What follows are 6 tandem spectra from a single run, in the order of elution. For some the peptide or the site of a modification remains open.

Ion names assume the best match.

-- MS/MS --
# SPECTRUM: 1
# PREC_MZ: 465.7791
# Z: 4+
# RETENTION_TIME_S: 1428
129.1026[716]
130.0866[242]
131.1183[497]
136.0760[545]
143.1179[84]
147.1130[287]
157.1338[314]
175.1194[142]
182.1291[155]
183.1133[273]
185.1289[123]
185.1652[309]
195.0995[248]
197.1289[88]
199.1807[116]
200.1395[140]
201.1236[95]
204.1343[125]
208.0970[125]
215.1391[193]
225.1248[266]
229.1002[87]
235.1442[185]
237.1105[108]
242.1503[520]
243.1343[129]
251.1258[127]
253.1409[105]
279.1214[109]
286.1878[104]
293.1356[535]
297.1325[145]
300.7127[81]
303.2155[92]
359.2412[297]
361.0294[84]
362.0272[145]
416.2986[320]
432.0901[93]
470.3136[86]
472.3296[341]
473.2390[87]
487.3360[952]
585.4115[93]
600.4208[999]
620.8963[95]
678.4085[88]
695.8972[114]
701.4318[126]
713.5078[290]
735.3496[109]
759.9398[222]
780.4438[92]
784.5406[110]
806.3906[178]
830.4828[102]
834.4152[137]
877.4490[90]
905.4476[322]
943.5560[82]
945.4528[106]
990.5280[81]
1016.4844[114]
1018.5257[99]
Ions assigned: y1 +K 147.11, y2 +R 303.22, y3 +I 416.30, y4 +A 487.34, y5 +L 600.42, y5++ 300.71, y6 +I 713.51, y7 +A 784.54, y11++ 620.90, y12++ +D 678.41, y13++ +Y 759.94, b2 +LQ 242.15, y1-H2O 129.10, y1-NH3 130.09, y2-NH3 286.19, y3-NH3++ 200.14, y4-NH3 470.31, b2-NH3 225.12, internal AI-CO 157.13, internal AI 185.13, imm Y 136.08
Best hit: LQVYDRTQAAILAIRK picked at isotope +1
Chance of being right: 99%

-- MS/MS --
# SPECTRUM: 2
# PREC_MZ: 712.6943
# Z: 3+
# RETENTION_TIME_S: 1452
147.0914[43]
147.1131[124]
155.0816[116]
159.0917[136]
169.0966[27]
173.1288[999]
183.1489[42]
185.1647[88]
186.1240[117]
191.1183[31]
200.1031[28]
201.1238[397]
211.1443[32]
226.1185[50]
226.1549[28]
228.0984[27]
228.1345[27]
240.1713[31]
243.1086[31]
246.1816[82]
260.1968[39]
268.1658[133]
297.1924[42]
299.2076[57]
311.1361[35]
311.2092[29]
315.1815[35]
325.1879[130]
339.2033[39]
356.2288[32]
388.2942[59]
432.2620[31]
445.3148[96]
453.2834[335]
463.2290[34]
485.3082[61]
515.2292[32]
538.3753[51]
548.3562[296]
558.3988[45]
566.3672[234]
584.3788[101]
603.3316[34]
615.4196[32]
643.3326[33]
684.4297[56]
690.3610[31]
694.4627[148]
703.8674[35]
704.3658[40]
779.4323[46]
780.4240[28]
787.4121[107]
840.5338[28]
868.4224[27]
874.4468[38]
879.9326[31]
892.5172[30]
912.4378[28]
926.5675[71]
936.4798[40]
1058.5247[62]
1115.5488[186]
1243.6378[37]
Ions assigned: y1 +K 147.11, y2 +V 246.18, y3 +W 432.26, y5 +GN 603.33, y6 +S 690.36, y7 +P 787.41, y8 +S 874.45, y10 +PS 1058.52, y11 +G 1115.55, y12 +K 1243.64, b2 +TV 201.12, a2 173.13, internal GP 155.08, internal KG 186.12, internal WK 315.18, imm W 159.09
Best hit: TVLSGTM(+15.99)WKGPSSPSGNWVK picked at isotope +1
Chance of being right: 99%

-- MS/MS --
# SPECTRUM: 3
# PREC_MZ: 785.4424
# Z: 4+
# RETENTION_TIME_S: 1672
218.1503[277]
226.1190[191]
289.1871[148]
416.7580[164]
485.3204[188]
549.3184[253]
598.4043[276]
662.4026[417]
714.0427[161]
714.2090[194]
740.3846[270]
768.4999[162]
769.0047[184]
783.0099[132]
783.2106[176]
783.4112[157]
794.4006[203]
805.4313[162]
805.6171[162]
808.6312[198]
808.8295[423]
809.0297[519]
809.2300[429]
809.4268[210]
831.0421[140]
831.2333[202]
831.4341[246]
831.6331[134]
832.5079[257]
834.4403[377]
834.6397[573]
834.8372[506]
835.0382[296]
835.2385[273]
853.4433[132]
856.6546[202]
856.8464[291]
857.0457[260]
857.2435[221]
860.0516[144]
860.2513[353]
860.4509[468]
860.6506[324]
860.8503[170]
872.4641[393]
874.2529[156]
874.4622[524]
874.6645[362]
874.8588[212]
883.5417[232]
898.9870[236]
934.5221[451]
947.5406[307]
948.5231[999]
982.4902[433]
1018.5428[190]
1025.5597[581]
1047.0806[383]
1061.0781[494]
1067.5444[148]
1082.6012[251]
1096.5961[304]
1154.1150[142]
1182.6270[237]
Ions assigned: y4 549.32, y5 +I 662.40, y7 +GL 832.51, y7++ 416.76, y8 +N(+0.98) 947.54, b16++ 898.99, b17++ +V 948.52, b19++ +PG 1025.56, b20++ +A 1061.08, b21++ +A 1096.60, b22++ +N(+0.98) 1154.12, b23++ +G 1182.63, y4-CH4SO 485.32, y5-CH4SO 598.40, y8-CH4SO 883.54, internal PGA 226.12
Best hit: VVESRPEENLLFVRGAVPGAAN(+0.98)GLIM(+15.99)VRK
Chance of being right: 75%
Not ruled out: VVESRPEENLLFVRGAVPGAANGLIM(+15.99)VRK picked at isotope +1 15%
The extra dalton could be deamidation or an isotope peak.

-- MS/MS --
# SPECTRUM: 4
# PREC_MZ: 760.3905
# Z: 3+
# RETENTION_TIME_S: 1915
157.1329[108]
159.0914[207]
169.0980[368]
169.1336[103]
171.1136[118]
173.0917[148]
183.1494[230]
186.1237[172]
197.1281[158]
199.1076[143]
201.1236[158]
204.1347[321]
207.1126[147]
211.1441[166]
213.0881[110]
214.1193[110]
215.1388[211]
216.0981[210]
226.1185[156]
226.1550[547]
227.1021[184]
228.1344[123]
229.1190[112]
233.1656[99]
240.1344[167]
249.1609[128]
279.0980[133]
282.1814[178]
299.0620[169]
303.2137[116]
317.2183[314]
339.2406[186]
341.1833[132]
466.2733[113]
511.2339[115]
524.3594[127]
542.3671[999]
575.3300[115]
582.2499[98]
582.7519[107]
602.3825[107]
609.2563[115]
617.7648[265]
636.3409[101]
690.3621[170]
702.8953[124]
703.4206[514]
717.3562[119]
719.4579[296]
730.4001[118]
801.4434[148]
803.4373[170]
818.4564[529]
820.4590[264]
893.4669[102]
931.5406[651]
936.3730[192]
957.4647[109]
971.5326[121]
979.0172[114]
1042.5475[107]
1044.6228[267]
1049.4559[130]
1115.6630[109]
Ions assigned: y2 +RK 303.21, y4 +WI 602.38, y5 +T 703.42, y6 +D 818.46, y7 +L 931.54, y7++ 466.27, y8 +L 1044.62, y9 +A 1115.66, b9 936.37, b10 +I 1049.46, b11++ +N 582.25, b12++ +A 617.76, y17-H2O++ 971.53, b12-NH3++ 609.26, internal GGI 228.13, imm W 159.09, b11++ M+1 582.75
Best hit: M(+15.99)GNTRMN(+0.98)GGINALLDTWIRK picked at isotope +1
Chance of being right: 75%
Not ruled out: M(+15.99)GN(+0.98)TRMNGGINALLDTWIRK picked at isotope +1 15%

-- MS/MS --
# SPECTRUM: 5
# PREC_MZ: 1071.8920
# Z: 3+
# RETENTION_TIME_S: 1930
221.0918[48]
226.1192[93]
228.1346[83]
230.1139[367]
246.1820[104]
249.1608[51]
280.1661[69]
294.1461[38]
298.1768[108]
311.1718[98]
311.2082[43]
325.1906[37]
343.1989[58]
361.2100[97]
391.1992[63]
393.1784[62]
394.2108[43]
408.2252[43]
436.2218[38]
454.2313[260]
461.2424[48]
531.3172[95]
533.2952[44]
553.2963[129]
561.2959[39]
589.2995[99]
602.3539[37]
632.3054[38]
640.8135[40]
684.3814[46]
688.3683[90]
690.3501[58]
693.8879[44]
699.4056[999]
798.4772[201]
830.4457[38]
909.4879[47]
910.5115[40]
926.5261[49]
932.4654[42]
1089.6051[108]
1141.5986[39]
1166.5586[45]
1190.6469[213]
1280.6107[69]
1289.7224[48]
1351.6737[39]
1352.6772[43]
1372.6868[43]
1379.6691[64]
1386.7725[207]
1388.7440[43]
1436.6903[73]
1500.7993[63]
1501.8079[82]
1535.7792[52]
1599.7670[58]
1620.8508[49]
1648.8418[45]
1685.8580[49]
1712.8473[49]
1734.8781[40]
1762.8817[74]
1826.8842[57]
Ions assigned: y2 +VK 246.18, y3 +D 361.21, y5 +GI 531.32, y6 +A 602.35, y7 +P 699.41, y8 +V 798.48, y9 +Q 926.53, y10 +Y 1089.61, y11 +T 1190.65, y12 +V 1289.72, y13 +P 1386.77, y13++ 693.89, y14 +N 1500.80, b2 +TQ 230.11, b3 +I 343.20, b6 +QGR 684.38, b8 +TM(+15.99) 932.47, b10 +SF 1166.56, b11 +N 1280.61, b11++ 640.81, b12 +V 1379.67, b12++ 690.35, b13 +G 1436.69, b14 +Y 1599.77, b15 +I 1712.85, b16 +N 1826.88, b3-H2O 325.19, b4-NH3 454.23, b11-NH3++ 632.31, b15-CH4SO 1648.84, internal GY 221.09, internal PAG 226.12, internal IN 228.13, internal PVT-H2O 280.17, internal PVT 298.18, internal NPV 311.17, internal YIN 391.20, internal TYQ 393.18, internal PVTY 461.24, internal PAGIDV 553.30, internal PVTYQ 589.30, internal PVTYQV 688.37, y14 M+1 1501.81
Best hit: TQIQGRTM(+15.99)SFNVGYINPVTYQVPAGIDVK picked at isotope +1
Chance of being right: 98%

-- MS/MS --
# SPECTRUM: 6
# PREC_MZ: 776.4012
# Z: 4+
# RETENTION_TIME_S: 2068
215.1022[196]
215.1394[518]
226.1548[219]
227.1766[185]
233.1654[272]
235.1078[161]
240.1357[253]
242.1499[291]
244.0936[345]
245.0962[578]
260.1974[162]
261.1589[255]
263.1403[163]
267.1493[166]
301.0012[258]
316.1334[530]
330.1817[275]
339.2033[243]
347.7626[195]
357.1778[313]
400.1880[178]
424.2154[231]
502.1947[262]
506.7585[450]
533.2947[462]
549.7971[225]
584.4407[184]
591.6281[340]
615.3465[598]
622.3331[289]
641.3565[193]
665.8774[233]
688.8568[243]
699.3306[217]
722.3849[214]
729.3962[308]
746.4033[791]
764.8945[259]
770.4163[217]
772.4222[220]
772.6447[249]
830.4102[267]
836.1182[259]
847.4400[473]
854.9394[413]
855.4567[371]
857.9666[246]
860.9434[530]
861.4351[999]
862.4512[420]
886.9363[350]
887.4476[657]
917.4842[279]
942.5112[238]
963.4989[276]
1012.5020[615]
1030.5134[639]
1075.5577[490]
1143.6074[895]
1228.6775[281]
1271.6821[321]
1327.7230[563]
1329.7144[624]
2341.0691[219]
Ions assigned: y6 746.40, y7 +D 861.44, y9 +TI 1075.56, y11 +PV 1271.68, y14++ +AEG 764.89, y16++ +PM(+15.99) 886.94, y16+++ 591.63, b8 830.41, b10 +VT 1030.51, b11 +L 1143.61, b13 +LA 1327.72, b19++ 963.50, y16-CH4SO++ 854.94, b10-H2O 1012.50, b10-H2O++ 506.76, internal APM(+15.99) 316.13
Best hit: SGVDSLRDVTLLAPM(+15.99)AEGPVTIDWDRAAK picked at isotope +3
Chance of being right: 90%

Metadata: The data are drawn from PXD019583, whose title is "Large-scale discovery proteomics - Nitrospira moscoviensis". Species sampled: Nitrospira moscoviensis. Recorded for this sample: strain: M-1; genome: NZ_CP011801.1; material: cells; medium: NOB mineral salts medium with nitrite; setting: membrane bioreactor, steady state; extract: membrane protein fraction (DDM solubilised). Protease used: trypsin. MS used: Q Exactive.